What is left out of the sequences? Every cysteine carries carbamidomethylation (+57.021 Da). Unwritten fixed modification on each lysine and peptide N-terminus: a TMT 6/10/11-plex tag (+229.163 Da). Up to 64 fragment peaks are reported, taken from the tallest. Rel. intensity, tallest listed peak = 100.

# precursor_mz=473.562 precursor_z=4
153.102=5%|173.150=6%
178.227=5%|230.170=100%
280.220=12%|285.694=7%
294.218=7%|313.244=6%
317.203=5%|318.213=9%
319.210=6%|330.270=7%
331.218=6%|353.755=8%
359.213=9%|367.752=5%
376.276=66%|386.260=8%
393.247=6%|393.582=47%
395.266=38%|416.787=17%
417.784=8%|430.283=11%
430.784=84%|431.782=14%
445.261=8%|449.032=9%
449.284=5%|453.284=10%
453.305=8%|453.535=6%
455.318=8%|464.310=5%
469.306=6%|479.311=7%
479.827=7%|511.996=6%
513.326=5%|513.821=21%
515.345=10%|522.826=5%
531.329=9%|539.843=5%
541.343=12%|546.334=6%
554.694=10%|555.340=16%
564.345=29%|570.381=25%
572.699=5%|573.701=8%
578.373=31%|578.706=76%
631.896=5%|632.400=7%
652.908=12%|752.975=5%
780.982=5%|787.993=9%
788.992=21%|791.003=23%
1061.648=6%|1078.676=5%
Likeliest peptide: KFQAQKPK
Posterior probability: 90%
Modifications: only the fixed ones | Elemental formula: C77[13C]16H155N17[15N]4O19 | Cleavages seen: 6 of 7 | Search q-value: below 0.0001 | From protein: Leydig cell tumor 10 kDa protein homolog (D8Ertd738e, Q8R1F0) | Residues: 7-14 | Order not fixed by the main ion series: K6-P7
Peak assignments: 230.170 intact tag, 294.218 b1++, 367.752 b2++, 376.276 y1, 431.782 b3++, 455.318 y2-H2O, 469.306 parent-NH3++++, 479.827 y4++, 515.345 y5++, 531.329 b5++, 652.908 y7++, 1061.648 b5

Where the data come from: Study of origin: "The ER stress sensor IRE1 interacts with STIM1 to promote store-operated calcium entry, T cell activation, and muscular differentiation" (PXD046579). The sample analysed here came from Mus musculus. Phosphoproteomic comparison of IRE1 knockout mouse embryonic fibroblasts with knockout cells re-expressing HA-tagged IRE1, grown in 25 mM glucose medium. Biological replicates of both genotypes were TMT-labelled, pooled and analysed in a single multiplexed run after phosphopeptide enrichment. Recorded for this sample: strain: mouse embryonic fibroblasts; material: cells; medium: 25 mM glucose medium; extract: Fe-NTA phosphopeptide enrichment; mixed genotypes: IRE1 knockout and IRE1 knockout with IRE1-HA re-expression. Cleaved with trypsin. These are HCD spectra acquired on Orbitrap Fusion Lumos.